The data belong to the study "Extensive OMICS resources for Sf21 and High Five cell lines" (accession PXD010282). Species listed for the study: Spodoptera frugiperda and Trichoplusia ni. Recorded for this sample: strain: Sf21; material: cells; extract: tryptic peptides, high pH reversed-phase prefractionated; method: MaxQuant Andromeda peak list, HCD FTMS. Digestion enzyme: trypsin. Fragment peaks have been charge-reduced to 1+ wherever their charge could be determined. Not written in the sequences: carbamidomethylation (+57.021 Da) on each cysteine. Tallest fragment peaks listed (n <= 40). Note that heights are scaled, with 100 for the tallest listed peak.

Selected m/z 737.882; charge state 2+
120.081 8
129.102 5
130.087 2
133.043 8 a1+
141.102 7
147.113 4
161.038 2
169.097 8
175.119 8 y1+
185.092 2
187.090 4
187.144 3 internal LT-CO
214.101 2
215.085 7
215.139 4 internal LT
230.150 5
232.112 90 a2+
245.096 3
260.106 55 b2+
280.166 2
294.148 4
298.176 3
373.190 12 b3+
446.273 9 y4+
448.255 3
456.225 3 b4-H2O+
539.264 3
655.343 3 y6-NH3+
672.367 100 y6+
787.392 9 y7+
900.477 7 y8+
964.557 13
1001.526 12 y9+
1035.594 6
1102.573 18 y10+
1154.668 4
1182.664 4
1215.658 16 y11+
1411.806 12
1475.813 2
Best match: CVLTTIDPETGIR
Reliability: 99%
Mods: only the fixed ones; Theoretical neutral mass: 1473.7497 Da; Explained intensity: 75%; Backbone bonds with an ion: 8 of 12; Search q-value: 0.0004; Measured neutral mass: 1473.749 Da